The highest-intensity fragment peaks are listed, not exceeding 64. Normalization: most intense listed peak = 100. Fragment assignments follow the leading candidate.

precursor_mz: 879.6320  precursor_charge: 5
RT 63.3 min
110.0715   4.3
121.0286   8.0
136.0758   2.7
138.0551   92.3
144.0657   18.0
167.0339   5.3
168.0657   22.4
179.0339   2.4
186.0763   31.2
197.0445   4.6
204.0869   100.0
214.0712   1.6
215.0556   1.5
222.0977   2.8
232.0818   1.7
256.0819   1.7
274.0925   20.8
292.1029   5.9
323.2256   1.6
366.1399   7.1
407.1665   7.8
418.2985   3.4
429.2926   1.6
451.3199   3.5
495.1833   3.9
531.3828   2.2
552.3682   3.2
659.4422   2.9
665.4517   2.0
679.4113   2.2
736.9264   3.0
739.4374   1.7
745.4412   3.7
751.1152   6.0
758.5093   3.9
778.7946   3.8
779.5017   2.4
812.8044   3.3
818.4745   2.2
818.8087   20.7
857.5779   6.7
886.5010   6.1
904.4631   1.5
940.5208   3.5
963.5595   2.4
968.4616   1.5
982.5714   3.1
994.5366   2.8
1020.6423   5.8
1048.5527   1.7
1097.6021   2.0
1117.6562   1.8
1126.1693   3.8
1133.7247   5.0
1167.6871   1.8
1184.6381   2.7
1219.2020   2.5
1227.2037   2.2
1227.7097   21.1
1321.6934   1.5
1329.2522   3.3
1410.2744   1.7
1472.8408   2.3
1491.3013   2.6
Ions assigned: none
Assignment: none found
Precursor neutral mass: 4393.124 Da

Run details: Source organism: Homo sapiens. Guanidine HCl extracts of valve leaflets; reduction, alkylation, trypsin/LysC digestion, C18 cleanup, TMTpro 16plex labelling, HILIC-Z glycopeptide enrichment into 16 fractions; nanoLC C18 on Orbitrap Ascend with HCD-alt-EThcD. Conditions of this sample: material: aortic valve leaflet; extract: guanidine HCl extract, glycopeptide enriched (HILIC-Z); multiplexed groups: control valve, noncalcified and calcified regions of diseased valve, pooled reference. Protease used: trypsin. Precursors were fragmented using HCD; instrument: Orbitrap Ascend.